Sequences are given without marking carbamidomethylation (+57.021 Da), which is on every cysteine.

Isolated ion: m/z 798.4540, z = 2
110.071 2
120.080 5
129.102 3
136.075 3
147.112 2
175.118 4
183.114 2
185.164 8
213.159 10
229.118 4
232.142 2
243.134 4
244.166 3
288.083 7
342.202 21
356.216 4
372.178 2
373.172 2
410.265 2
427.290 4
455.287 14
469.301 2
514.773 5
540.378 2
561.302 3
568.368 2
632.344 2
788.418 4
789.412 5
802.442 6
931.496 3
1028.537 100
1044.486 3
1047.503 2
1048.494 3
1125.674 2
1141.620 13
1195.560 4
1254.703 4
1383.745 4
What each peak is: 175.12 -> y(1) +R, 561.30 -> y(5), 632.34 -> y(6) +A, 802.44 -> y(8) +GL, 931.50 -> y(9) +E, 1028.54 -> y(10) +P, 514.77 -> y(10)++, 1141.62 -> y(11) +L, 1254.70 -> y(12) +L, 1383.75 -> y(13) +E, 213.16 -> b(2) +LV, 342.20 -> b(3) +E, 455.29 -> b(4) +L, 568.37 -> b(5) +L, 185.16 -> a(2), 427.29 -> a(4), 540.38 -> a(5), 229.12 -> internal VE, 243.13 -> internal EL, 356.22 -> internal ELL
Leading candidate: LVELLPEGLAGELSR
Assignment confidence: 99%
Could also be: none
PTMs: none
Elemental formula: C71H122N18O23
Error: +0.3 ppm
Share of listed intensity explained: 79%
Backbone bonds with an ion: 9 of 14
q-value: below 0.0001
Species: Toxoplasma gondii
Observed mass: 1594.893 Da
Residues whose order the peaks leave open: L1-V2, G8-L9, G11-S14

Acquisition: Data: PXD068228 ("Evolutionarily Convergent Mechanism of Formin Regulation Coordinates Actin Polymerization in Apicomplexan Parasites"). The sample was taken from Toxoplasma gondii ME49. Sample conditions: strain: ME49; extract: in-gel tryptic digest. The digesting enzyme was trypsin. The instrument used was Orbitrap Eclipse.